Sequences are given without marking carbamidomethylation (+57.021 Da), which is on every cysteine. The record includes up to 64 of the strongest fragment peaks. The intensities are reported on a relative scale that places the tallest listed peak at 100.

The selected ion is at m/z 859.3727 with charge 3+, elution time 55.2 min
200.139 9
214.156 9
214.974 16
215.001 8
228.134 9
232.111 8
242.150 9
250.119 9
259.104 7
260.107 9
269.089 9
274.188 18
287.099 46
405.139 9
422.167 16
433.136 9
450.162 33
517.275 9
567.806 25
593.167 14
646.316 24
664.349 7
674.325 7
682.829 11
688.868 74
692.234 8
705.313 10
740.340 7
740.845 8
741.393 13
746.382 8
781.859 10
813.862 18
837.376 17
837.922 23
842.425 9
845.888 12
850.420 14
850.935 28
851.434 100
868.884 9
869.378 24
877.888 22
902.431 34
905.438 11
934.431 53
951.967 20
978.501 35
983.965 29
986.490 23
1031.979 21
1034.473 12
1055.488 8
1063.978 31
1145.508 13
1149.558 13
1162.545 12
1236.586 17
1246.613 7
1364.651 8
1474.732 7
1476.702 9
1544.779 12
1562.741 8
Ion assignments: 214.156 [LQ-28 internal], 232.111 [CV-28 internal], 242.150 [LQ internal], 259.104 [a3], 260.107 [CV internal], 269.089 [b3-18], 274.188 [y2], 287.099 [b3], 422.167 [a4], 433.136 [b4-17], 450.162 [b4], 517.275 [y4], 593.167 [b5-17], 646.316 [y5], 682.829 [y11(2+)], 692.234 [b6-17], 740.340 [y12(2+)], 740.845 [y12(2+) iso1], 781.859 [y13-64(2+)], 813.862 [y13(2+)], 845.888 [y14-64(2+)], 868.884 [y14-18(2+)], 869.378 [y14-17(2+)], 877.888 [y14(2+)], 902.431 [y15-64(2+)], 934.431 [y15(2+)], 951.967 [y16-64(2+)], 983.965 [y16(2+)], 986.490 [y8], 1031.979 [y17-64(2+)], 1063.978 [y17(2+)], 1145.508 [y18(2+)], 1149.558 [y9], 1236.586 [y10], 1364.651 [y11]
Ranked matches: {"N(+0.98)GNYCVLQM(+15.99)DQSYKPDENEVR": "moderate", "NGN(+0.98)YCVLQM(+15.99)DQSYKPDENEVR": "very low"}
Protein: Bifunctional purine biosynthesis protein ATIC (ATIC, P31939); Protein positions: 359-379; Measured neutral mass: 2575.096 Da

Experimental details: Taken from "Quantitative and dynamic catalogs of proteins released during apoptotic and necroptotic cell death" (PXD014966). This sample is of Homo sapiens origin. Urea denaturation and sonication, DTT reduction, iodoacetamide alkylation, LysC/trypsin overnight digestion, C18 StageTip cleanup; label-free LC-MS/MS on Orbitrap instruments. Enzyme used for proteolysis: trypsin. Which fragmentation method? HCD.